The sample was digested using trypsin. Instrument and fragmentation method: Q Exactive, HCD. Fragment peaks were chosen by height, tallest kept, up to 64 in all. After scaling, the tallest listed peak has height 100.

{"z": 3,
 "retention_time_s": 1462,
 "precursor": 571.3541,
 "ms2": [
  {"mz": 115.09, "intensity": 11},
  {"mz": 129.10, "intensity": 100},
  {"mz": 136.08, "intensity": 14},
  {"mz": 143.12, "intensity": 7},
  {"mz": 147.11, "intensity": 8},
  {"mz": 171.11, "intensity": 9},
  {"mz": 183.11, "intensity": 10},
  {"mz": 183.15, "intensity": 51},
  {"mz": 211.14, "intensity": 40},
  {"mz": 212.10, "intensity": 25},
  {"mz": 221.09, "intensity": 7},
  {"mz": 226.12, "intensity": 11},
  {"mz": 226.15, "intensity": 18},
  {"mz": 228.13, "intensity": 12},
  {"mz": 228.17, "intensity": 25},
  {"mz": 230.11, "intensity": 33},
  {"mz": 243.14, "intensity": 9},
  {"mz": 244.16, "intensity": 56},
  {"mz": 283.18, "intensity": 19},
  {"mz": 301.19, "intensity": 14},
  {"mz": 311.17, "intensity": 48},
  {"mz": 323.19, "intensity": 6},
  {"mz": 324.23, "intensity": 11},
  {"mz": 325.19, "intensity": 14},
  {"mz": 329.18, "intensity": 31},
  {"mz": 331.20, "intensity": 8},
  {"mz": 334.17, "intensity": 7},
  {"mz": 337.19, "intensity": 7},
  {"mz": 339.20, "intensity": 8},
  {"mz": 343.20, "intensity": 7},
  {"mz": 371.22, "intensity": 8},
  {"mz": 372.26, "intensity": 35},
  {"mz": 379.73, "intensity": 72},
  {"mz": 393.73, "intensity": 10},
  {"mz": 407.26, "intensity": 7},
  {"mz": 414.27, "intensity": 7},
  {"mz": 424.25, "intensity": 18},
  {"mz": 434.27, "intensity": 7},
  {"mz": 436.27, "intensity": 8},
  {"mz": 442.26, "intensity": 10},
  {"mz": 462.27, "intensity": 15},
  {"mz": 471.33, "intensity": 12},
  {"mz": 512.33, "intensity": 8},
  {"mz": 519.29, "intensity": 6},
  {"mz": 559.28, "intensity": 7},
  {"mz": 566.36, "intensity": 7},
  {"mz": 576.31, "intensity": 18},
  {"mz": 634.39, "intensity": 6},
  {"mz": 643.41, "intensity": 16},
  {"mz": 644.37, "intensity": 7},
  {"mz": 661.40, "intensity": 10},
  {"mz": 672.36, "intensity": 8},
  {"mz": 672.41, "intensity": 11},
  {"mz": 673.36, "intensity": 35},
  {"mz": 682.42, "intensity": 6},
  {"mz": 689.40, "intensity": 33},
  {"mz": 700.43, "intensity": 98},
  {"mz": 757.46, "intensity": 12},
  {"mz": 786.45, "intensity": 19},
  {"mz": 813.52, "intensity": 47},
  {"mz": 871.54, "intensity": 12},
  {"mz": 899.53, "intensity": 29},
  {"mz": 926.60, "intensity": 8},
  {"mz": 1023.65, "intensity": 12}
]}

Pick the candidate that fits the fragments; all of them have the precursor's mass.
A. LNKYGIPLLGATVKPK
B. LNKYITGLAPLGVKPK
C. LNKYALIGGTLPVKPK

It is A, LNKYGIPLLGATVKPK.

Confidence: confident, 99%
Annotated peaks:
m/z 129.10: y1-H2O
m/z 136.08: immonium Y
m/z 147.11: y1
m/z 212.10: internal GAT-H2O
m/z 226.15: y2-H2O
m/z 228.13: b2
m/z 230.11: internal GAT
m/z 244.16: y2
m/z 324.23: internal IPL
m/z 329.18: internal GATV
m/z 334.17: internal YGI
m/z 339.20: b3-NH3
m/z 343.20: internal LGAT
m/z 372.26: y3
m/z 393.73: b7(2+)
m/z 407.26: y8(2+)
m/z 462.27: internal KYGI
m/z 471.33: y4
m/z 512.33: y10(2+)
m/z 519.29: b4
m/z 559.28: b5-NH3
m/z 576.31: b5
m/z 643.41: y6
m/z 661.40: a6
m/z 682.42: y7-H2O
m/z 689.40: b6
m/z 700.43: y7
m/z 786.45: b7
m/z 813.52: y8
m/z 871.54: a8
m/z 899.53: b8
m/z 926.60: y9
m/z 1023.65: y10